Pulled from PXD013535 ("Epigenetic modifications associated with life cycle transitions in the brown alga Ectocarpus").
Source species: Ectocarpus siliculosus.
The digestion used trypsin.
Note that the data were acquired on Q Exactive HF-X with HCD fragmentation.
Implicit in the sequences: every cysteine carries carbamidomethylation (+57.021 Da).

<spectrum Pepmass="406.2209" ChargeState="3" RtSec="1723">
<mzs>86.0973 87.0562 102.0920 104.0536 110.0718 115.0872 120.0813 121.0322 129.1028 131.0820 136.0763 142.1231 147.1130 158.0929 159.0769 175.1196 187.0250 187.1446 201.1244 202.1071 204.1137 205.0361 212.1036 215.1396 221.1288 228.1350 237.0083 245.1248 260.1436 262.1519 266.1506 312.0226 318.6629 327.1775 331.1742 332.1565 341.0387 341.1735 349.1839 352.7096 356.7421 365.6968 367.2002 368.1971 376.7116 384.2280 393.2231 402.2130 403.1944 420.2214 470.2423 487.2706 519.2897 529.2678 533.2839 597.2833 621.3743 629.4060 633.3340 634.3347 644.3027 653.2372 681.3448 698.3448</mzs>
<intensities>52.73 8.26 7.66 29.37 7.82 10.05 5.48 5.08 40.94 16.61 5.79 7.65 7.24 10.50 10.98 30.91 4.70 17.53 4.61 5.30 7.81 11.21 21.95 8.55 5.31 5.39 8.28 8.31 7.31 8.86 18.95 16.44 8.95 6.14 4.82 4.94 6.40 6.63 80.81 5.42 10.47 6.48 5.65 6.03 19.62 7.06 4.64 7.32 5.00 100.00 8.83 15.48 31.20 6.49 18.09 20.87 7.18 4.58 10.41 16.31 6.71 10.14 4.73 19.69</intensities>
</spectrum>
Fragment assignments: y4 420.22, y3 349.18, immonium L/I 86.10, y5 519.29, y1 175.12, immonium M 104.05, int. NP 212.10, int. AS-CO 131.08, b4 487.27, int. AS 159.08, y1-NH3 158.09, y6 633.33, y2 262.15, b4-NH3 470.24, y2-NH3 245.12, immonium N 87.06, y4-H2O 402.21, b2 260.14, b6-NH3++ 341.17, y7++ 365.70, int. LN 228.14, y4-NH3 403.19, y3-NH3 332.16, y3-H2O 331.17, b6-NH3 681.34
Call: MKLNPNVASSR
How sure: 98%
Other contenders: nothing close
Theoretical neutral mass: 1215.6394 Da | Backbone bonds with an ion: 8 of 10 | Organism: Ectocarpus siliculosus | Termini: one end was not made by the enzyme | Order not fixed by the main ion series: M1-K2, L3-N4